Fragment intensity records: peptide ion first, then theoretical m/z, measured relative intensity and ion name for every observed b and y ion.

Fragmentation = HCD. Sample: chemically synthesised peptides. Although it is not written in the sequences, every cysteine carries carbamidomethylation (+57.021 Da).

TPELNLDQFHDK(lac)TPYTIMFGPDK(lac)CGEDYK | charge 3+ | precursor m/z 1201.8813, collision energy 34
(147.113 64%) "y_1"
(199.108 82%) "b_2"
(310.176 78%) "y_2"
(328.150 100%) "b_3"
(441.234 18%) "b_4"
(555.277 33%) "b_5"
(611.267 52%) "y_5"
(755.862 20%) "b_12 2+"
(1240.515 56%) "y_10"
(1310.601 23%) "b_11"
(1611.765 24%) "b_13"

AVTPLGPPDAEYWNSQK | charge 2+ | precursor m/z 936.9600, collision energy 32
(147.113 48%) "y_1"
(171.113 100%) "b_2"
(272.160 51%) "b_3"
(275.171 8%) "y_2"
(362.203 38%) "y_3"
(369.213 30%) "b_4"
(476.246 23%) "y_4"
(482.297 3%) "b_5"
(539.319 14%) "b_6"
(619.278 17%) "y_10 2+"
(662.326 19%) "y_5"
(667.804 50%) "y_11 2+"
(752.857 1%) "y_13 2+"
(801.383 48%) "y_14 2+"
(825.389 27%) "y_6"
(848.451 2%) "b_9"
(851.907 6%) "y_15 2+"
(954.432 14%) "y_7"
(1025.469 9%) "y_8"
(1048.531 1%) "b_11"
(1140.496 4%) "y_9"
(1237.548 30%) "y_10"
(1334.601 29%) "y_11"
(1391.623 27%) "y_12"
(1504.707 3%) "y_13"
(1601.759 12%) "y_14"

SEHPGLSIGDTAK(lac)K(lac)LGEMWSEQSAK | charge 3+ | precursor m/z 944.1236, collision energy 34
(147.113 13%) "y_1"
(217.082 5%) "b_2"
(218.150 16%) "y_2"
(305.182 22%) "y_3"
(354.141 15%) "b_3"
(433.241 20%) "y_4"
(508.215 4%) "b_5"
(562.283 20%) "y_5"
(621.299 15%) "b_6"
(649.315 48%) "y_6"
(708.331 9%) "b_7"
(783.394 10%) "b_14 2+"
(821.415 15%) "b_8"
(835.394 46%) "y_7"
(878.437 5%) "b_9"
(966.435 38%) "y_8"
(993.464 19%) "b_10"
(1094.511 8%) "b_11"
(1095.478 21%) "y_9"
(1152.499 100%) "y_10"
(1165.548 26%) "b_12"
(1265.583 47%) "y_11"
(1365.664 46%) "b_13"
(1465.699 16%) "y_12"
(1565.781 9%) "b_14"

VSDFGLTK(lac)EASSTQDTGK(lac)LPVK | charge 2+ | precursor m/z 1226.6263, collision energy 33
(147.113 42%) "y_1"
(302.135 21%) "b_3"
(343.234 100%) "y_3"
(456.318 46%) "y_4"
(814.503 24%) "y_7"
(1332.701 23%) "y_12"
(1403.738 43%) "y_13"

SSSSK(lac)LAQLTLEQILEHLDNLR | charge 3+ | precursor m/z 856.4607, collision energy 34
(175.071 18%) "b_2"
(175.119 52%) "y_1"
(288.203 14%) "y_2"
(349.135 6%) "b_4"
(367.190 6%) "b_7 2+"
(402.246 54%) "y_3"
(505.275 9%) "y_8 2+"
(517.273 33%) "y_4"
(561.817 8%) "y_9 2+"
(630.357 33%) "y_5"
(662.336 8%) "b_6"
(746.910 7%) "y_12 2+"
(767.416 82%) "y_6"
(797.433 22%) "y_13 2+"
(853.975 16%) "y_14 2+"
(896.458 60%) "y_7"
(918.005 18%) "y_15 2+"
(953.523 36%) "y_16 2+"
(1009.543 100%) "y_8"
(1010.065 24%) "y_17 2+"
(1122.627 47%) "y_9"
(1250.685 54%) "y_10"
(1379.728 54%) "y_11"
(1492.812 38%) "y_12"
(1593.859 24%) "y_13"
(1706.944 11%) "y_14"

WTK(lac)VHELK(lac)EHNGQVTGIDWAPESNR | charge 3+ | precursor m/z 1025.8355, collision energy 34
(175.119 24%) "y_1"
(288.134 5%) "b_2"
(289.162 4%) "y_2"
(376.194 20%) "y_3"
(488.250 27%) "b_3"
(505.237 2%) "y_4"
(587.319 15%) "b_4"
(602.289 69%) "y_5"
(673.326 35%) "y_6"
(716.865 7%) "b_10 2+"
(724.378 12%) "b_5"
(765.371 4%) "y_14 2+"
(773.886 15%) "b_11 2+"
(802.397 13%) "b_12 2+"
(853.420 17%) "b_6"
(859.406 99%) "y_7"
(866.426 28%) "b_13 2+"
(890.922 7%) "y_16 2+"
(915.960 7%) "b_14 2+"
(955.443 2%) "y_17 2+"
(966.484 14%) "b_15 2+"
(966.504 14%) "b_7"
(974.433 54%) "y_8"
(994.995 8%) "b_16 2+"
(1051.537 5%) "b_17 2+"
(1055.501 6%) "y_18 2+"
(1087.517 13%) "y_9"
(1109.050 9%) "b_18 2+"
(1112.043 12%) "y_19 2+"
(1144.538 51%) "y_10"
(1166.620 12%) "b_8"
(1176.564 9%) "y_20 2+"
(1237.609 6%) "b_20 2+"
(1245.094 25%) "y_21 2+"
(1245.586 100%) "y_11"
(1294.628 8%) "y_22 2+"
(1295.663 21%) "b_9"
(1344.654 31%) "y_12"
(1394.686 5%) "y_23 2+"
(1432.722 3%) "b_10"
(1472.713 6%) "y_13"
(1529.734 24%) "y_14"
(1546.765 3%) "b_11"
(1603.786 3%) "b_12"
(1643.777 14%) "y_15"
(1780.836 5%) "y_16"
(1909.879 3%) "y_17"

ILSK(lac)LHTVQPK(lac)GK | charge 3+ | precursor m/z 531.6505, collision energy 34
(147.113 34%) "y_1"
(204.134 26%) "y_2"
(227.175 19%) "b_2"
(251.155 9%) "y_4 2+"
(314.207 6%) "b_3"
(404.250 8%) "y_3"
(433.261 3%) "b_7 2+"
(483.772 18%) "y_8 2+"
(501.303 78%) "y_4"
(540.314 5%) "y_9 2+"
(629.362 8%) "y_5"
(640.372 9%) "y_10 2+"
(683.888 100%) "y_11 2+"
(728.430 14%) "y_6"
(740.430 46%) "y_12 2+"
(829.478 34%) "y_7"
(966.537 36%) "y_8"
(1079.621 15%) "y_9"

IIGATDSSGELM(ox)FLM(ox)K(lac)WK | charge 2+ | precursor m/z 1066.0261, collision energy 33
(147.113 16%) "y_1"
(227.175 54%) "b_2"
(284.197 100%) "b_3"
(333.192 47%) "y_2"
(355.234 12%) "b_4"
(456.282 5%) "b_5"
(533.308 73%) "y_3"
(571.309 6%) "b_6"
(658.341 3%) "b_7"
(680.344 38%) "y_4"
(793.428 31%) "y_5"
(931.437 7%) "b_10"
(940.496 35%) "y_6"
(1087.531 17%) "y_7"
(1200.616 15%) "y_8"
(1329.658 5%) "y_9"
(1386.680 15%) "y_10"
(1473.712 9%) "y_11"
(1560.744 8%) "y_12"
(1675.771 6%) "y_13"

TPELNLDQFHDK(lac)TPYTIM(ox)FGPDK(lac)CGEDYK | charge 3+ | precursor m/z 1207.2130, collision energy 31
(147.113 23%) "y_1"
(199.108 52%) "b_2"
(310.176 98%) "y_2"
(328.150 100%) "b_3"
(425.203 37%) "y_3"
(441.234 50%) "b_4"
(543.724 4%) "y_8 2+"
(554.246 23%) "y_4"
(555.277 35%) "b_5"
(611.267 49%) "y_5"
(620.761 15%) "y_10 2+"
(655.804 13%) "b_11 2+"
(668.361 21%) "b_6"
(755.862 52%) "b_12 2+"
(783.388 26%) "b_7"
(806.386 60%) "b_13 2+"
(854.912 11%) "b_14 2+"
(874.879 5%) "y_14 2+"
(911.447 9%) "b_8"
(936.444 41%) "b_15 2+"
(971.414 3%) "y_7"
(986.968 7%) "b_16 2+"
(1043.510 22%) "b_17 2+"
(1058.515 18%) "b_9"
(1117.028 17%) "b_18 2+"
(1183.494 2%) "y_9"
(1190.562 29%) "b_19 2+"
(1213.032 27%) "y_19 2+"
(1219.073 8%) "b_20 2+"
(1240.515 73%) "y_10"
(1310.601 4%) "b_11"
(1355.096 3%) "y_21 2+"
(1510.717 42%) "b_12"
(1590.202 2%) "y_25 2+"
(1611.765 78%) "b_13"
(1647.703 10%) "y_13"
(1737.263 3%) "b_28 2+"

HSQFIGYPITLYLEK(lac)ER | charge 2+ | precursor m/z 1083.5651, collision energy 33
(175.119 28%) "y_1"
(225.098 71%) "b_2"
(304.162 5%) "y_2"
(353.157 33%) "b_3"
(500.225 51%) "b_4"
(504.278 16%) "y_3"
(613.309 22%) "b_5"
(633.320 9%) "y_4"
(670.331 12%) "b_6"
(746.404 6%) "y_5"
(833.394 15%) "b_7"
(909.468 14%) "y_6"
(1022.552 7%) "y_7"
(1123.599 14%) "y_8"
(1236.683 5%) "y_9"
(1333.736 100%) "y_10"
(1496.800 13%) "y_11"
(1553.821 49%) "y_12"
(1666.905 16%) "y_13"
(1813.974 4%) "y_14"

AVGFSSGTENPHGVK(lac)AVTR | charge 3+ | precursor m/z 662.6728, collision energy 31
(171.113 98%) "b_2"
(175.119 34%) "y_1"
(228.134 66%) "b_3"
(276.167 16%) "y_2"
(323.698 1%) "y_5 2+"
(375.203 14%) "b_4"
(375.235 11%) "y_3"
(446.272 19%) "y_4"
(470.272 22%) "y_8 2+"
(518.799 26%) "y_9 2+"
(575.820 12%) "y_10 2+"
(640.341 8%) "y_11 2+"
(646.388 32%) "y_5"
(690.865 17%) "y_12 2+"
(707.336 2%) "b_8"
(719.376 33%) "y_13 2+"
(745.457 10%) "y_6"
(762.892 52%) "y_14 2+"
(802.478 48%) "y_7"
(806.392 100%) "b_16 2+"
(806.408 100%) "y_15 2+"
(836.378 1%) "b_9"
(879.942 8%) "y_16 2+"
(908.453 82%) "y_17 2+"
(939.537 12%) "y_8"
(1036.590 64%) "y_9"
(1047.474 1%) "b_11"
(1150.633 13%) "y_10"
(1279.675 4%) "y_11"
(1380.723 4%) "y_12"
(1437.745 1%) "y_13"
(1540.739 1%) "b_15"
(1758.877 1%) "y_16"

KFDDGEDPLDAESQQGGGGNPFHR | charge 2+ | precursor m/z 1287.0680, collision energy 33
(175.119 33%) "y_1"
(391.198 19%) "b_3"
(506.225 34%) "b_4"
(556.299 40%) "y_4"
(692.289 17%) "b_6"
(807.316 100%) "b_7"
(898.428 18%) "y_9"
(1132.479 15%) "b_10"
(1241.577 34%) "y_12"
(1441.657 36%) "y_14"
(1766.820 53%) "y_17"

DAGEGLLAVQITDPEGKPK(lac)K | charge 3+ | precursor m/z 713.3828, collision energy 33
(147.113 17%) "y_1"
(187.071 82%) "b_2"
(244.093 47%) "b_3"
(347.229 4%) "y_2"
(373.135 7%) "b_4"
(428.250 18%) "y_7 2+"
(430.157 7%) "b_5"
(444.282 54%) "y_3"
(536.288 4%) "y_9 2+"
(543.241 9%) "b_6"
(592.830 5%) "y_10 2+"
(629.398 17%) "y_5"
(656.325 4%) "b_7"
(656.859 5%) "y_11 2+"
(706.393 12%) "y_12 2+"
(741.912 20%) "y_13 2+"
(758.441 12%) "y_6"
(798.454 17%) "y_14 2+"
(855.493 100%) "y_7"
(883.507 11%) "y_16 2+"
(970.520 23%) "y_8"
(976.539 6%) "y_18 2+"
(1071.568 60%) "y_9"
(1184.652 35%) "y_10"
(1312.711 18%) "y_11"
(1411.779 10%) "y_12"
(1482.816 7%) "y_13"

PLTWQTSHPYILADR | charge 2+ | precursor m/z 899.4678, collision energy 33
(175.119 47%) "y_1"
(211.144 31%) "b_2"
(290.146 4%) "y_2"
(312.192 41%) "b_3"
(361.183 10%) "y_3"
(474.267 16%) "y_4"
(498.271 5%) "b_4"
(586.807 3%) "y_10 2+"
(587.351 6%) "y_5"
(626.330 4%) "b_5"
(650.836 5%) "y_11 2+"
(727.377 3%) "b_6"
(743.875 11%) "y_12 2+"
(750.414 6%) "y_6"
(794.399 20%) "y_13 2+"
(814.409 3%) "b_7"
(847.467 100%) "y_7"
(850.941 3%) "y_14 2+"
(951.468 9%) "b_8"
(984.526 27%) "y_8"
(1071.558 37%) "y_9"
(1172.606 61%) "y_10"
(1211.584 3%) "b_10"
(1300.664 33%) "y_11"
(1486.744 15%) "y_12"
(1587.791 11%) "y_13"
(1623.817 3%) "b_14"